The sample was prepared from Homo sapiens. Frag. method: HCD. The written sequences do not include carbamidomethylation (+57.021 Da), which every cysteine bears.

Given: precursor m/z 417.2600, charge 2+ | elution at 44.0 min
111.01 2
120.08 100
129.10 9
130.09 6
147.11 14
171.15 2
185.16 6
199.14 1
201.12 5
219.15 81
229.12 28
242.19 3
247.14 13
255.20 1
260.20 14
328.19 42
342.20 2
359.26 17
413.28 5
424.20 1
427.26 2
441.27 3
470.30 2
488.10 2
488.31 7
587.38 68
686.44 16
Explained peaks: 147.11 [y1]; 260.20 [y2]; 359.26 [y3]; 488.31 [y4]; 587.38 [y5]; 686.44 [y6]; 247.14 [b2]; 129.10 [y1-H2O]; 130.09 [y1-NH3]; 242.19 [y2-H2O]; 470.30 [y4-H2O]; 219.15 [a2]; 171.15 [VV-CO internal]; 199.14 [VV internal]; 201.12 [VE-CO internal]; 229.12 [VE internal]; 328.19 [VVE internal]; 342.20 [EVI internal]; 427.26 [VVEV internal]; 441.27 [VEVI internal]; 120.08 [F immonium]
Candidate sequences:
1. FVVEVIK | 0.99
Elemental formula: C41H68N8O10
Calculated monoisotopic mass: 832.5058 Da
Mass error: -0.5 ppm
Matched intensity: 96%
Source protein: Complement component 1 Q subcomponent-binding protein, mitochondrial (C1QBP, Q07021)
Position in protein: 168-174
Protein's organism: Homo sapiens
Observed mass: 832.505 Da
Residues whose order the peaks leave open: none